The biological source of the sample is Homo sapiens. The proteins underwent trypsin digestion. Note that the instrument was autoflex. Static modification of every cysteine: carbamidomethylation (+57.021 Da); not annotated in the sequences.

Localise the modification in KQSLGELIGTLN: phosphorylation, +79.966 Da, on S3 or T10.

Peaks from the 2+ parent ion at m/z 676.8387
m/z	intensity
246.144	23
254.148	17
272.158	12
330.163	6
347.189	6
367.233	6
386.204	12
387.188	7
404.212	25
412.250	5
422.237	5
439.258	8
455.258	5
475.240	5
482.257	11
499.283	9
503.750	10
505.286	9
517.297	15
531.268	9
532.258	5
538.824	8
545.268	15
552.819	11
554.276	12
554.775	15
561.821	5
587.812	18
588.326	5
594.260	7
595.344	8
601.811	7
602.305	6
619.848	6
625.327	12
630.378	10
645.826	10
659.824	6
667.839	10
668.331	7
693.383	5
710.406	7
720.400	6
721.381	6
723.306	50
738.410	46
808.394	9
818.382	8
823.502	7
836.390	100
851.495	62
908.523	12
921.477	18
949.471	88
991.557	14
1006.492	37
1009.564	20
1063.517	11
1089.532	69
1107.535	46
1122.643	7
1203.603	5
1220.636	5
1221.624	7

Modification at S3 explains b6 at 723.306, b7 at 836.390 and b8 at 949.471; modification at T10 does not. Answer: S3 (KQS(ph)LGELIGTLN).

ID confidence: 99%
Annotation: 246.144 -> y2, 254.148 -> int(IGT-H2O), 272.158 -> int(IGT), 330.163 -> y3-NH3, 347.189 -> y3, 386.204 -> y4-H2O, 387.188 -> y4-NH3, 404.212 -> y4, 439.258 -> b4-H3PO4, 475.240 -> b8++, 499.283 -> y5-H2O, 503.750 -> b9++, 505.286 -> b10-H3PO4++, 517.297 -> y5, 545.268 -> b10-H2O++, 554.276 -> b10++, 554.775 -> b10++ isotope, 561.821 -> b11-H3PO4++, 594.260 -> b5, 601.811 -> b11-H2O++, 602.305 -> b11-NH3++, 625.327 -> b6-H3PO4, 630.378 -> y6, 667.839 -> precursor-H2O++, 668.331 -> precursor-NH3++, 723.306 -> b6, 738.410 -> b7-H3PO4, 808.394 -> a7, 818.382 -> b7-H2O, 836.390 -> b7, 851.495 -> b8-H3PO4, 908.523 -> b9-H3PO4, 921.477 -> a8, 949.471 -> b8, 1006.492 -> b9, 1009.564 -> b10-H3PO4, 1089.532 -> b10-H2O, 1107.535 -> b10, 1122.643 -> b11-H3PO4, 1203.603 -> b11-NH3, 1220.636 -> b11